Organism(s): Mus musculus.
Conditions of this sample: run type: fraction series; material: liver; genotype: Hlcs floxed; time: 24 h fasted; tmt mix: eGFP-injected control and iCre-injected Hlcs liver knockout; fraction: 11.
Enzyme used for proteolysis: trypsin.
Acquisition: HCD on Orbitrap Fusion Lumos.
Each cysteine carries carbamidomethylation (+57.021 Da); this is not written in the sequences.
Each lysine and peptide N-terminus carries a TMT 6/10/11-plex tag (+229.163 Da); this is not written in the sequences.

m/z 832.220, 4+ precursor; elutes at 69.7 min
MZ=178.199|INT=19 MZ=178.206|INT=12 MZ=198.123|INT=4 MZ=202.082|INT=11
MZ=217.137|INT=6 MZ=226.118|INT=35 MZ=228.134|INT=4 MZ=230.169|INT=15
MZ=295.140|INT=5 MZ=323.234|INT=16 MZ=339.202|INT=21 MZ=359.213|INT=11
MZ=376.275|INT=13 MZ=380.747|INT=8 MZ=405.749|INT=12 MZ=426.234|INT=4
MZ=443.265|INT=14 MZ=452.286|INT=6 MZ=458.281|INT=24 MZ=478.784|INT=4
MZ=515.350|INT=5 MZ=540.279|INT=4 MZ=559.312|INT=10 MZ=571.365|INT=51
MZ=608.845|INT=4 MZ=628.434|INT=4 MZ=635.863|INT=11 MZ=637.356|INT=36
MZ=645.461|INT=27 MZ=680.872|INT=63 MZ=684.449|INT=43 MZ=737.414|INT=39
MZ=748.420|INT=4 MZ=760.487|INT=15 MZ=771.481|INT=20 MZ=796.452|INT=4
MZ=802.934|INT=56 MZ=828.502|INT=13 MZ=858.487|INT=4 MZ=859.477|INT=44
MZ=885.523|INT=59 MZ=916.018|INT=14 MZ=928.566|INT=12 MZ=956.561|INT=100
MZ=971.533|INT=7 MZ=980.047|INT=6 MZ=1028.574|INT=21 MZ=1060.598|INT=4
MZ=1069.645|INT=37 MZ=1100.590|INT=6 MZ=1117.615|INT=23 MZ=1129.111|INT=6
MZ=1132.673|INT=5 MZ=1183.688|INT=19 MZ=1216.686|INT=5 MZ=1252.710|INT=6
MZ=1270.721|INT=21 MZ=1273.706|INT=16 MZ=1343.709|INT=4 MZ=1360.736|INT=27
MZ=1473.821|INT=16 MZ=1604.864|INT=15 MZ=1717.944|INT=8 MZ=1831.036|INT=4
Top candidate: EVILSGGAINSPQLLMLSGVGNADDLRK
Confidence in the match: high, 99%
Modified residues: only the fixed ones
Formula: C139[13C]8H251N37[15N]2O45S
Source protein: Choline dehydrogenase, mitochondrial (Chdh, Q8BJ64)
Taxon: Mus musculus
Precursor neutral mass: 3324.851 Da
Identified fragments:
956.561 → b8
680.872 → y11 2+
885.523 → b7
802.934 → y13 2+
571.365 → b3
859.477 → y14 2+
684.449 → b4
737.414 → y12 2+
1069.645 → b9
637.356 → y10 2+
226.118 → int(PQ)
1360.736 → y11
645.461 → y3
458.281 → b2
1117.615 → y8
1028.574 → y17 2+
339.202 → int(PQL)
1270.721 → b11
771.481 → b5
1183.688 → b10
323.234 → y3 2+
1473.821 → y12
1273.706 → y10
230.169 → tag ion
1604.864 → y13
760.487 → y4
916.018 → y15 2+
828.502 → b6
376.275 → y1
928.566 → a8
202.082 → int(NS)
359.213 → b1
559.312 → y8 2+
1717.944 → y14
380.747 → y4 2+
971.533 → y16-NH3 2+
452.286 → int(PQLL)
1100.590 → y8-NH3
1252.710 → b11-H2O
980.047 → y16 2+
1129.111 → y19 2+
1216.686 → y9
515.350 → y2-NH3
628.434 → y3-NH3
608.845 → y9 2+
198.123 → int(PQ-CO)
1831.036 → y15
426.234 → int(SPQL)
858.487 → y5-NH3
1343.709 → y11-NH3
1060.598 → y7
228.134 → int(IN)